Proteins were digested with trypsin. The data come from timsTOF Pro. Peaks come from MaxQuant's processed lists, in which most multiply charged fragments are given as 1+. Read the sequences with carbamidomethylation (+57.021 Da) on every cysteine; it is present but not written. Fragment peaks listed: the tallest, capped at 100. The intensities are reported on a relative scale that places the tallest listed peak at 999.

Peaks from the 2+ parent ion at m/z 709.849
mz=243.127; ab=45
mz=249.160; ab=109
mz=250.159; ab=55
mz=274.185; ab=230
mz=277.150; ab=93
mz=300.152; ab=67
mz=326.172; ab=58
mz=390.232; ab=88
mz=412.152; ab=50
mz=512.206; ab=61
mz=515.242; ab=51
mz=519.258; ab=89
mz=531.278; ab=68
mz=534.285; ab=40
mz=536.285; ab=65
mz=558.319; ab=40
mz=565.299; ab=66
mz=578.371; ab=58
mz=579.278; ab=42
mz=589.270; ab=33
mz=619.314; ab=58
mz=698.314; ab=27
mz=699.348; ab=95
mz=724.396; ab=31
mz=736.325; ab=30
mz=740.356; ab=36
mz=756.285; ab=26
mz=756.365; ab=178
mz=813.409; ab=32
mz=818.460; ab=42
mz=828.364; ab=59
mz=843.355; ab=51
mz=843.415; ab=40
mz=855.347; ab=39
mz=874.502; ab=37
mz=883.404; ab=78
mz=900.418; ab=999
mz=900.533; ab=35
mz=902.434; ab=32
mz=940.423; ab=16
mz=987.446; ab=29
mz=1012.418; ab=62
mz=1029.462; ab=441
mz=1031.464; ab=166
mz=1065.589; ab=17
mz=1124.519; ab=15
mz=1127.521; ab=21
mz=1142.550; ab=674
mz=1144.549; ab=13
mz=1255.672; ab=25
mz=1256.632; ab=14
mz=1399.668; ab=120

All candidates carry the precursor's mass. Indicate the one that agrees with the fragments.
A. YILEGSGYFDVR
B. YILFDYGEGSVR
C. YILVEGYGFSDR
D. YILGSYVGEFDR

The answer is A. Ion types: b and y; matched: 12 for A, 6 for B, 5 for C and 6 for D.

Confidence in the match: 99%
Assigned peaks: 274.185 y2, 536.285 y4, 699.348 y5, 756.365 y6, 843.415 y7, 900.418 y8, 1029.462 y9, 515.242 y9^2+, 1142.550 y10, 277.150 b2, 390.232 b3, 883.404 b8, 519.258 y4-NH3, 1012.418 y9-NH3, 1124.519 y10-H2O, 619.314 y11-H2O^2+, 1127.521 b10-H2O, 249.160 a2, 300.152 internal-LEG